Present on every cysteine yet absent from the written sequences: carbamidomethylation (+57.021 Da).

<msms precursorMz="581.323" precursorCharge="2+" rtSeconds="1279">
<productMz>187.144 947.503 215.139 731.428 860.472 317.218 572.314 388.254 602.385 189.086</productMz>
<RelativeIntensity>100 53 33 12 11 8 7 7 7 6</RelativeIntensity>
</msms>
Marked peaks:
mz,ion
317.218,y3 +AVK
388.254,y4 +A
602.385,y6 +TL
731.428,y7 +E
860.472,y8 +E
947.503,y9 +S
215.139,b2 +TL
187.144,a2
572.314,parent-H2O^2
Leading candidate: TLSEETLAAVK, probability 99%
Bonds covered: 6 of 10
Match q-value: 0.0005
Observed mass: 1160.631 Da

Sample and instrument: Conditions of this sample: material: biological traces on historical clothing; extract: SDS-PAGE single band, trypsin digest. The protease here was trypsin. Instrument for these spectra: Orbitrap Astral.